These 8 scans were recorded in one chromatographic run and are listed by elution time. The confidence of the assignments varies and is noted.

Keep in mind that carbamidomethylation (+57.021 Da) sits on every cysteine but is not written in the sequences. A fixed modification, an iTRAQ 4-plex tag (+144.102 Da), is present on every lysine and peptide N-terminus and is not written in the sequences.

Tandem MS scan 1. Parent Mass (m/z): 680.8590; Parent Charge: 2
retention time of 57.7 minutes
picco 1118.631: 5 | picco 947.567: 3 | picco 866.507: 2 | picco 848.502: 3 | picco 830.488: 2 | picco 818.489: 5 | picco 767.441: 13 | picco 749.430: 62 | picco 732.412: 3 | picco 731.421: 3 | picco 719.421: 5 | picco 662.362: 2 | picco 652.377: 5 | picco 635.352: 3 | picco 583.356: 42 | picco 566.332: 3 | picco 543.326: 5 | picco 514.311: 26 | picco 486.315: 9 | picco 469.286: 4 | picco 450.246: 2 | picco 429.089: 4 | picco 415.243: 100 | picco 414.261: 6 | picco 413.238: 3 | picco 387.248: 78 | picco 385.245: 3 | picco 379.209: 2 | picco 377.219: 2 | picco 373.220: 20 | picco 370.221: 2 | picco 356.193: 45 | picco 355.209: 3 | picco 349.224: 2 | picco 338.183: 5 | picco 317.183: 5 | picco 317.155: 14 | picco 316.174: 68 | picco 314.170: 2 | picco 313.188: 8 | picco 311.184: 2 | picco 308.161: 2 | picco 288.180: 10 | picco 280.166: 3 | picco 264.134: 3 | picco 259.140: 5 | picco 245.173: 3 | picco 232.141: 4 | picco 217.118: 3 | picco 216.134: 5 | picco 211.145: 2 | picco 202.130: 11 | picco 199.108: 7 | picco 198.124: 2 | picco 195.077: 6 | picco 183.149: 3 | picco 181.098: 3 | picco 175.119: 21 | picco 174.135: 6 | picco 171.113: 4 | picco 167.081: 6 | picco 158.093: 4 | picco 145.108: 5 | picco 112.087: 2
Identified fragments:
y1 175.119
y3 373.220
y5 583.356
b1 202.130
b2 316.174
b3 415.243
b4 514.311
y1-NH3 158.093
y2-NH3 259.140
y3-H2O 355.209
y3-NH3 356.193
y5-NH3 566.332
y6-H3PO4 652.377
y7-H3PO4 749.430
y8-H3PO4 848.502
y9-H3PO4 947.567
a1 174.135
a2 288.180
a3 387.248
a4 486.315
internal-PT-CO 171.113
internal-PT-H2O 181.098
internal-PL-CO 183.149
internal-PT 199.108
internal-PL 211.145
internal-NVV 313.188
immonium R-NH3 112.087
tag ion 145.108
b2 iso1 317.183
Proposed sequence: GNVVPS(ph)PLPTR (0.99)
Precursor error: +0.1 ppm

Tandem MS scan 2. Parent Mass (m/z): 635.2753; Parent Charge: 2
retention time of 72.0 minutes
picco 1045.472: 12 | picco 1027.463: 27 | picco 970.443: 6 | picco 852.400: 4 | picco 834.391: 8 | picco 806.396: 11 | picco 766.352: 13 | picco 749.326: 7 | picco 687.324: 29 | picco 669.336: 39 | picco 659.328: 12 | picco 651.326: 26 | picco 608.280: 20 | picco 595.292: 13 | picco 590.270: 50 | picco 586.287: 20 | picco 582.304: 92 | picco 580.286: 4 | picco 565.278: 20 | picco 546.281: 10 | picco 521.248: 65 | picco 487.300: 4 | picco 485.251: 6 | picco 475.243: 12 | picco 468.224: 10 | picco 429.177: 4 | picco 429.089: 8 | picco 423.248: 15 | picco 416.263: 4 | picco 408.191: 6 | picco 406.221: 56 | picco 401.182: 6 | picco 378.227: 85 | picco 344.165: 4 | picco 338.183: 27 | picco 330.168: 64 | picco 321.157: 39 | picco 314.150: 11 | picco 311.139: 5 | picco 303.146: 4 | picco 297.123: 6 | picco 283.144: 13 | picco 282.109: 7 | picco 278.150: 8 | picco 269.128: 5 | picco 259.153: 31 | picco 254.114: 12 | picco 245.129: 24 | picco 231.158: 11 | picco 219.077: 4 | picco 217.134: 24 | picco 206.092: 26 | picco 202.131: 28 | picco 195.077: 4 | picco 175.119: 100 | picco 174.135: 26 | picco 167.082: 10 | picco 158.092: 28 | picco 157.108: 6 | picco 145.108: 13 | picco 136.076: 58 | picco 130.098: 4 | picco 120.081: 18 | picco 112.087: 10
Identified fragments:
y1 175.119
y2 338.183
y3 485.251
y4 582.304
b1 202.131
b2 259.153
b3 406.221
b4 521.248
y1-H2O 157.108
y1-NH3 158.092
y2-NH3 321.157
y3-NH3 468.224
y4-NH3 565.278
y4-NH3^2 283.144
y5-H3PO4 651.326
y6-H3PO4 766.352
y8-H3PO4 970.443
b5-H3PO4 590.270
b6-H3PO4 687.324
b7-H3PO4 834.391
a1 174.135
a2 231.158
a3 378.227
parent-H3PO4^2 586.287
internal-PF-CO 217.134
internal-PF 245.129
internal-FY 311.139
internal-PFY 408.191
immonium R-NH3 112.087
immonium F 120.081
immonium Y 136.076
tag ion 145.108
Proposed sequence: GGFDS(ph)PFYR (0.99)
Precursor error: +0.9 ppm

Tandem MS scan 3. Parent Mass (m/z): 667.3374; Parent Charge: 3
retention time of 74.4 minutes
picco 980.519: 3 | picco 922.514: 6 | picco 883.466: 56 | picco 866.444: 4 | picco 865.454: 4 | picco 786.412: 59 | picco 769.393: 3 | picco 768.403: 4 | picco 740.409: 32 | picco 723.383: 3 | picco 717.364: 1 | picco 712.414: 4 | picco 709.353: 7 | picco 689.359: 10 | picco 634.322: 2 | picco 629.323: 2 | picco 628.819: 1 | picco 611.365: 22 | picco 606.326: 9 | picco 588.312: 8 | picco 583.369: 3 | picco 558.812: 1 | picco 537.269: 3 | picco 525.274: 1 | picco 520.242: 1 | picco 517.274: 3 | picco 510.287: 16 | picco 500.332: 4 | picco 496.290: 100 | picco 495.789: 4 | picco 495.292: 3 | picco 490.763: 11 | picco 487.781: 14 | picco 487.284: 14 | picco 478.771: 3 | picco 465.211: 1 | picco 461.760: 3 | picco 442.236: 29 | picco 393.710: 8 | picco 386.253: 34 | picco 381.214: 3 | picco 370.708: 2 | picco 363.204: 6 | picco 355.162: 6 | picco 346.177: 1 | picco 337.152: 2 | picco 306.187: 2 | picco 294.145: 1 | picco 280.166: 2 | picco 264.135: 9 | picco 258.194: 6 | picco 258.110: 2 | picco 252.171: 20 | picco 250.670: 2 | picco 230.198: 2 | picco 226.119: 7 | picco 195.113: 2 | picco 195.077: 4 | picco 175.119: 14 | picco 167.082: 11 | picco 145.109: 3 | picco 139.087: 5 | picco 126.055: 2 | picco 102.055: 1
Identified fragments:
y1 175.119
y4 517.274
y5 588.312
y6 689.359
y7 786.412
y7^2 393.710
y8 883.466
y8^2 442.236
y9 980.519
y9^2 490.763
b1 258.194
b2 386.253
b4 611.365
b5 740.409
y7-H2O 768.403
y7-NH3 769.393
y8-H2O 865.454
y8-NH3 866.444
y10-H3PO4^2 525.274
b5-NH3 723.383
b7-H3PO4 922.514
a1 230.198
a4 583.369
a5 712.414
internal-PP 195.113
internal-QP 226.119
internal-QE 258.110
internal-PQE-H2O 337.152
internal-PQE 355.162
immonium E 102.055
tag ion 145.109
Proposed sequence: LQPQEIS(ph)PPPTANLDR (0.99)
Precursor error: +0.3 ppm

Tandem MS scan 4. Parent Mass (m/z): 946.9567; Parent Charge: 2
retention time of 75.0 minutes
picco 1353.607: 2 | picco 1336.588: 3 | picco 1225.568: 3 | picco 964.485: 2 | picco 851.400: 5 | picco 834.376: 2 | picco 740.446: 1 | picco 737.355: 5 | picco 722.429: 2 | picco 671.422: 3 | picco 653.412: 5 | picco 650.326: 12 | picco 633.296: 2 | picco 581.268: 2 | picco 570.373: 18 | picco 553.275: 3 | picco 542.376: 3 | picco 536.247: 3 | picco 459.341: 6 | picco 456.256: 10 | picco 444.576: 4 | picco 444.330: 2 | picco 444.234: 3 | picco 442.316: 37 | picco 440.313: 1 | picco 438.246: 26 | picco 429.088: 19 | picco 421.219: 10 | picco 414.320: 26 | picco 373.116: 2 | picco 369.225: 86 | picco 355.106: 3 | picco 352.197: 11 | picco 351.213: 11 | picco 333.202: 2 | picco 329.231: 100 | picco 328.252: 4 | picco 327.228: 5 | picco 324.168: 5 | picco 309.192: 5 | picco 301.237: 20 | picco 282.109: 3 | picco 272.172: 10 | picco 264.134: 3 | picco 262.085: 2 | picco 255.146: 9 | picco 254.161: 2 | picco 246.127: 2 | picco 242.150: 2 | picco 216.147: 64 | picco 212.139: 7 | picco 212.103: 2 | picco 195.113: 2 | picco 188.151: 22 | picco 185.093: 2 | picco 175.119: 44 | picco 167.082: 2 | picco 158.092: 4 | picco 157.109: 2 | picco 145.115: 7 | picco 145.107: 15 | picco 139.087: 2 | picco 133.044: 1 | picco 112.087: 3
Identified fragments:
y1 175.119
y2 272.172
y3 369.225
b1 216.147
b2 329.231
b3 442.316
b4 570.373
b5 671.422
y1-H2O 157.109
y1-NH3 158.092
y2-H2O 254.161
y2-NH3 255.146
y3-H2O 351.213
y3-NH3 352.197
y4-H3PO4 438.246
y5-H3PO4 553.275
y6-H3PO4 650.326
y7-H3PO4 737.355
y8-H3PO4 851.400
y9-H3PO4 964.485
y11-H3PO4 1225.568
b5-H2O 653.412
a1 188.151
a2 301.237
a3 414.320
a4 542.376
internal-SP-H2O 167.082
internal-SP 185.093
internal-PP 195.113
internal-IQ 242.150
internal-TC 262.085
immonium R-NH3 112.087
immonium C(cam) 133.044
tag ion 145.107
Proposed sequence: ALIQTCLNSPDS(ph)PPR (0.98)
Precursor error: +0.2 ppm

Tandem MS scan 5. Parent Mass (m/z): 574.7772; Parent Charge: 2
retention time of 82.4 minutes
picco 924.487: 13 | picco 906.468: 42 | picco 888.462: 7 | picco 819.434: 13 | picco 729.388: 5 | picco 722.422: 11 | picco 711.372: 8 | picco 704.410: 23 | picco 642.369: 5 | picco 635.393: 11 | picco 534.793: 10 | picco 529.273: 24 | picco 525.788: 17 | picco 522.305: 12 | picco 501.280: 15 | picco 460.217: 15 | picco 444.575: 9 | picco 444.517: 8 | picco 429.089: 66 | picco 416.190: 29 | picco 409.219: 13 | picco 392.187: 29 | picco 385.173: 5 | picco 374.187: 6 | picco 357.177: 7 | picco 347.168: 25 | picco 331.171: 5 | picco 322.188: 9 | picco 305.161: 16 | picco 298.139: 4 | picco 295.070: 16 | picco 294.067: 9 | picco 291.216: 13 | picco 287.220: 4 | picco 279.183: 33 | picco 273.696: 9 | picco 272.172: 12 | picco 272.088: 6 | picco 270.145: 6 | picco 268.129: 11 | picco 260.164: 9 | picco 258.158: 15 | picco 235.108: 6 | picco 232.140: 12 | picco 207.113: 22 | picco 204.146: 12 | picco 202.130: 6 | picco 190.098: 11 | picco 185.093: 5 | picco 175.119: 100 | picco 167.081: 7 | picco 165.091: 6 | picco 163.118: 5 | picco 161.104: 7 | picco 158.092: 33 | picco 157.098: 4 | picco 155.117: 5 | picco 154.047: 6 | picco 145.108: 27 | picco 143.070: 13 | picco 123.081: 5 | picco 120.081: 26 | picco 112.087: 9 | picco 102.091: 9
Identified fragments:
y1 175.119
y2 322.188
y3 409.219
y4 522.305
y5 635.393
b1 232.140
b2 347.168
y1-NH3 158.092
y2-NH3 305.161
y6-H3PO4 704.410
y7-H3PO4 819.434
b3-H3PO4 416.190
b4-H3PO4 529.273
b6-H3PO4 729.388
a1 204.146
parent-H3PO4^2 525.788
internal-SF-CO 207.113
internal-SF 235.108
immonium R-NH3 112.087
immonium F 120.081
tag ion 145.108
Proposed sequence: SDS(ph)LLSFR (0.99)
Precursor error: +0.2 ppm

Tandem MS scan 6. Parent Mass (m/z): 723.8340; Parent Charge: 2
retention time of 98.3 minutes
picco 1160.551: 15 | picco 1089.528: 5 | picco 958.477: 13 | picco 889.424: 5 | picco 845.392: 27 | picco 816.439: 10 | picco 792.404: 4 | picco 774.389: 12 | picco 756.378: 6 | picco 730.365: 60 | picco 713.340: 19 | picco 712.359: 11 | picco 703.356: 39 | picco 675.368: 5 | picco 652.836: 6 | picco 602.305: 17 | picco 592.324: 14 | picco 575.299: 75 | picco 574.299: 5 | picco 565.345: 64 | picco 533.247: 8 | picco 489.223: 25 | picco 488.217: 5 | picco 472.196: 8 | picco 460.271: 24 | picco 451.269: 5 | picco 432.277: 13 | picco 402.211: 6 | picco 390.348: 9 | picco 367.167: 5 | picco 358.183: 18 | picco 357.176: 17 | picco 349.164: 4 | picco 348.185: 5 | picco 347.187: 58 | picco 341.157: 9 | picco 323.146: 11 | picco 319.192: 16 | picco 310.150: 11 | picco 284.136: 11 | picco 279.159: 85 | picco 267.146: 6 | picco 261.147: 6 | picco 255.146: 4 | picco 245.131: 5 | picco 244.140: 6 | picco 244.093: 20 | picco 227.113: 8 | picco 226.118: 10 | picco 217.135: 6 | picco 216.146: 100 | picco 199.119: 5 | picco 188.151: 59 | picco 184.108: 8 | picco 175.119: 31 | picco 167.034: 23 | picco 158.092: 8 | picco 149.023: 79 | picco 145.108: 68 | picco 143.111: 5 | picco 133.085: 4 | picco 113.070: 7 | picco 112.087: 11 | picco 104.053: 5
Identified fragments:
y1 175.119
b1 216.146
b2 347.187
b3 460.271
b4 575.299
b5 703.356
b6 816.439
y1-NH3 158.092
y2-H3PO4 244.140
y4-H3PO4 402.211
y5-H3PO4 533.247
y7-H3PO4 774.389
y8-H3PO4 889.424
a1 188.151
a2 319.192
a3 432.277
a5 675.368
internal-LDQ 357.176
internal-MLDQ 488.217
immonium M 104.053
immonium R-NH3 112.087
tag ion 145.108
b2 iso1 348.185
Proposed sequence: AMLDQLMGTS(ph)R (0.80); else AMLDQLMGT(ph)SR (0.20)
Positional isomers that this scan does not fully resolve.

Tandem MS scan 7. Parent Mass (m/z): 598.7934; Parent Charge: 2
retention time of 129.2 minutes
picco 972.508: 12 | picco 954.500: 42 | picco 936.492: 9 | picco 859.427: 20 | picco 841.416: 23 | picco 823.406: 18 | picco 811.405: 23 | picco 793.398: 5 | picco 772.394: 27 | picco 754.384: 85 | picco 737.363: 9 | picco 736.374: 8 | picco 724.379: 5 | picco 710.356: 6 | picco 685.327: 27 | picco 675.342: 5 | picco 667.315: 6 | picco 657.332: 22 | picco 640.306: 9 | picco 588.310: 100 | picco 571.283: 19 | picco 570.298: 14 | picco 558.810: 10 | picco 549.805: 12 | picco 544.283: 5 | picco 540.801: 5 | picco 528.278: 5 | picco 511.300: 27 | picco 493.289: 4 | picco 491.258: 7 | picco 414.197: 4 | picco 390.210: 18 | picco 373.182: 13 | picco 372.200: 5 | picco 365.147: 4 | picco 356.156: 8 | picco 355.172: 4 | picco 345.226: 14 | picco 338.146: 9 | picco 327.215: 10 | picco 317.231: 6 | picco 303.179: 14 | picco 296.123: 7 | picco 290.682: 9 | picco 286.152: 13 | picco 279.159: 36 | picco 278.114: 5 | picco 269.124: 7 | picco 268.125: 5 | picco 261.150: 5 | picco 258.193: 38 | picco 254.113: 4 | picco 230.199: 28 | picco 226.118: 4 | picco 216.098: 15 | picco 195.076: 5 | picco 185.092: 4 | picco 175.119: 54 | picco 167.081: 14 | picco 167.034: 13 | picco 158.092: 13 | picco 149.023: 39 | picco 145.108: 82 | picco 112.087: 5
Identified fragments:
y1 175.119
y2 303.179
y3 390.210
y4 491.258
y5 588.310
b1 258.193
b2 345.226
y1-NH3 158.092
y2-NH3 286.152
y3-H2O 372.200
y3-NH3 373.182
y5-H2O 570.298
y5-NH3 571.283
y6-H3PO4 657.332
y7-H3PO4 754.384
y8-H3PO4 841.416
b2-H2O 327.215
b4-H3PO4 511.300
a1 230.199
a2 317.231
parent-H3PO4^2 549.805
internal-SP-H2O 167.081
internal-SP 185.092
internal-SQ 216.098
internal-PTSQ 414.197
immonium R-NH3 112.087
tag ion 145.108
Proposed sequence: LSPS(ph)PTSQR (0.90); else LS(ph)PSPTSQR (0.10)
Positional isomers that this scan does not fully resolve.
Precursor error: +0.2 ppm

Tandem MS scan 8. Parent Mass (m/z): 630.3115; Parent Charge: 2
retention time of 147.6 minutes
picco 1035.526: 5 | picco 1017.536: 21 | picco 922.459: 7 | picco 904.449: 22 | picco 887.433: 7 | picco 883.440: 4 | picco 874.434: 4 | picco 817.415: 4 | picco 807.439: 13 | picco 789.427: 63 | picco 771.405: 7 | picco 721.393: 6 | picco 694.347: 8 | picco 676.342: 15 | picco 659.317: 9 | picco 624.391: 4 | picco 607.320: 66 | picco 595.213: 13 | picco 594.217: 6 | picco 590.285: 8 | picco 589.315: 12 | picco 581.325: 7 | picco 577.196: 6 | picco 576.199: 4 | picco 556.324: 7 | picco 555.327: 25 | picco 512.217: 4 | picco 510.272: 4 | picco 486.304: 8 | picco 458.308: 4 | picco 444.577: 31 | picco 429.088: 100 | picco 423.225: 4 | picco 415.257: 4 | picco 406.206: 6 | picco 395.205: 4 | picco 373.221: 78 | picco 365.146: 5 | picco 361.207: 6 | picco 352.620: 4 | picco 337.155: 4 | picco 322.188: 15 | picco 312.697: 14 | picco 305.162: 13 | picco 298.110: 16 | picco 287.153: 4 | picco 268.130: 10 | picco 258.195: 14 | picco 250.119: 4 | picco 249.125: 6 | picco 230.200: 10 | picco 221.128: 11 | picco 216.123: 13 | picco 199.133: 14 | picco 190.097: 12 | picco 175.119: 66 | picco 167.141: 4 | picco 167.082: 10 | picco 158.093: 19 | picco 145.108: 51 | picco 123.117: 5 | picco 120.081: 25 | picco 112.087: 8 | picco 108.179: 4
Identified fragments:
y1 175.119
y2 322.188
y4 510.272
y5 607.320
b1 258.195
b2 373.221
b3 486.304
y1-NH3 158.093
y2-NH3 305.162
y3-NH3 406.206
y5-H2O 589.315
y5-NH3 590.285
y6-H3PO4 676.342
y7-H3PO4 789.427
y8-H3PO4 904.449
b4-H3PO4 555.327
a1 230.200
a3 458.308
parent-H3PO4^2 581.325
internal-TF-CO 221.128
internal-TF 249.125
immonium R-NH3 112.087
immonium F 120.081
tag ion 145.108
b4-H3PO4 iso1 556.324
Proposed sequence: IDIS(ph)PSTFR (0.99)
Precursor error: +0.3 ppm

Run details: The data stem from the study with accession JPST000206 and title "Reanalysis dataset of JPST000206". The sample was prepared from Homo sapiens. Quantitative phosphoproteomics comparing a metastatic clone of the colorectal cancer cell line HCT116 with its non-metastatic parent clone. Proteins were digested with trypsin. Instrument: LTQ Orbitrap Velos.